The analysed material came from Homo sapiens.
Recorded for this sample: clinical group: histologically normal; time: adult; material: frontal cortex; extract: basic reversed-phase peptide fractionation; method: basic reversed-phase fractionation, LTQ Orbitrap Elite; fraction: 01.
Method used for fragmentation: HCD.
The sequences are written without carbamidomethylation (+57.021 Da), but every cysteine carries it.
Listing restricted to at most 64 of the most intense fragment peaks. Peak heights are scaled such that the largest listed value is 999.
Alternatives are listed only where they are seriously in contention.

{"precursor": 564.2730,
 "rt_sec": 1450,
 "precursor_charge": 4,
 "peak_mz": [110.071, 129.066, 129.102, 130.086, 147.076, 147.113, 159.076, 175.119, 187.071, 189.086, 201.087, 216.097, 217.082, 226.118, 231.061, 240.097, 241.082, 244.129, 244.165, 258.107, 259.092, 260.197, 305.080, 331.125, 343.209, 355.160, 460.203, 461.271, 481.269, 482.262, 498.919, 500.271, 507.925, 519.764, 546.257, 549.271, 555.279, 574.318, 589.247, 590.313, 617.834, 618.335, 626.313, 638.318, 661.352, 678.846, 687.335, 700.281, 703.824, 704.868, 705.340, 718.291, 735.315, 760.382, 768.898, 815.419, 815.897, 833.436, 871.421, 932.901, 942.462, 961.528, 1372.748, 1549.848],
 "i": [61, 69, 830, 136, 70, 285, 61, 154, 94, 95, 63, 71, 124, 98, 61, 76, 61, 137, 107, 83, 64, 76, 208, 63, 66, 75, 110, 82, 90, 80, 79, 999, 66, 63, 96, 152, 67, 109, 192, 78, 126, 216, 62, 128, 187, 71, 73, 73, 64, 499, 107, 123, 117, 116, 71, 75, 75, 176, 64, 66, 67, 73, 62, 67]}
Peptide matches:
1. DKSEEEQSSSSVKKDETNVK 0.99
Modified residues: none
Monoisotopic mass: 2253.0608 Da
Mass error: +0.9 ppm
Matched intensity: 46%
Bonds covered: 14 of 19
Source protein: Heterogeneous nuclear ribonucleoproteins C1/C2 (HNRNPC, P07910)
Position in protein: 231-250
Measured neutral mass: 2253.063 Da
Identified fragments: y1-18 (129.102) | y13^2+ (704.868) | y1 (147.113) | b5 (589.247) | y12^2+ (661.352) | y7 (833.436) | b2 (244.129) | y1-17 (130.086) | y11^2+ (617.834) | b6 (718.291) | y14-17^2+ (760.382) | b4 (460.203) | y10^2+ (574.318) | y6 (705.340) | b2-18 (226.118) | y8^2+ (481.269) | y4 (461.271) | y5 (590.313) | y7-18 (815.419) | y6-18 (687.335) | b6-18 (700.281) | y8 (961.528) | y14^2+ (768.898)